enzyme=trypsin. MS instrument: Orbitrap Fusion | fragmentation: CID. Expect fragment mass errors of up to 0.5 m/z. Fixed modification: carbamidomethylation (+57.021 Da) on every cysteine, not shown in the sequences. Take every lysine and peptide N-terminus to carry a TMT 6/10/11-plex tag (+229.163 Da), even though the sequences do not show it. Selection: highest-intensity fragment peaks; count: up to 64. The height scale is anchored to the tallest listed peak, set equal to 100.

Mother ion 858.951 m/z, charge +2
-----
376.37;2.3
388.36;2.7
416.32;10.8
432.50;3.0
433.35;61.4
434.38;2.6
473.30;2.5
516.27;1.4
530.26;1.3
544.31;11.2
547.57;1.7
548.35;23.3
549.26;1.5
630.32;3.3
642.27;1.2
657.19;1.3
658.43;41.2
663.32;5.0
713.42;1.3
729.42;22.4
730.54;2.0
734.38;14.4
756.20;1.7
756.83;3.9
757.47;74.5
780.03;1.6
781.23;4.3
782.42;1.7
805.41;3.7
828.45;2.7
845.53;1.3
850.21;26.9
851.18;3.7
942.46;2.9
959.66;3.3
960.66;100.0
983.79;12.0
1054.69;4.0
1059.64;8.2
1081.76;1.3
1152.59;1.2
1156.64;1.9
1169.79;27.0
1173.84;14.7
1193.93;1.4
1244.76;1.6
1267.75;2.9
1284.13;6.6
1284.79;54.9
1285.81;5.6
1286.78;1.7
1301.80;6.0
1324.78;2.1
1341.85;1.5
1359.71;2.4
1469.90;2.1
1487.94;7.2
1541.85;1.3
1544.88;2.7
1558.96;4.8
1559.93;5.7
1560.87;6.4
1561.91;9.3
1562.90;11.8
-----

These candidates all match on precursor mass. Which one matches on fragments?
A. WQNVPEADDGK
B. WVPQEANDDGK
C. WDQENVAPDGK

Choose A, WQNVPEADDGK.

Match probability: 99%
Identified fragments: 960.66 [y7], 757.47 [b4], 433.35 [y2], 1284.79 [b9], 658.43 [b3], 1169.79 [b8], 850.21 [prec-H2O++], 548.35 [y3], 729.42 [a4], 1173.84 [y9], 734.38 [y5], 983.79 [b6], 544.31 [b2], 416.32 [b1], 1059.64 [y8], 1301.80 [y10], 1285.81 [b9 iso1], 663.32 [y4], 1054.69 [b7], 630.32 [a3], 432.50 [y6++], 1267.75 [b9-NH3], 942.46 [y7-H2O], 388.36 [a1], 434.38 [y2 iso1], 376.37 [y1], 1324.78 [b10-NH3], 549.26 [y3 iso1]